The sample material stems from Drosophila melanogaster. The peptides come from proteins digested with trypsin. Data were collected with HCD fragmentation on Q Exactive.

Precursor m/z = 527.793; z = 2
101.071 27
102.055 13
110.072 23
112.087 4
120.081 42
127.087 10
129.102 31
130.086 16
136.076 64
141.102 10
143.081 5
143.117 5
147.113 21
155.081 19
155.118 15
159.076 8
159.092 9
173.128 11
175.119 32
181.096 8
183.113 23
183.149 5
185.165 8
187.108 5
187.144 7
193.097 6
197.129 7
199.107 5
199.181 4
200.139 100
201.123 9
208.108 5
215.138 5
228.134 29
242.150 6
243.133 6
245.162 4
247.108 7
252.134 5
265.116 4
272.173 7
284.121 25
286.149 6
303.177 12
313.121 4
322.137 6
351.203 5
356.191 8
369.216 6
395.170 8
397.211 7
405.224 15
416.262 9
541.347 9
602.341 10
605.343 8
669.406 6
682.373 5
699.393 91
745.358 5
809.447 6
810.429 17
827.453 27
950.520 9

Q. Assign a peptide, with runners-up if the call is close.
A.
* NIQPWLQR | firm

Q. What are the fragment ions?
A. 101.071: imm Q; 112.087: imm R-NH3; 159.092: imm W; 175.119: y_1; 200.139: a_2; 228.134: b_2; 286.149: y_2-NH3; 303.177: y_2; 356.191: b_3; 416.262: y_3; 602.341: y_4; 682.373: y_5-NH3; 699.393: y_5; 810.429: y_6-NH3; 827.453: y_6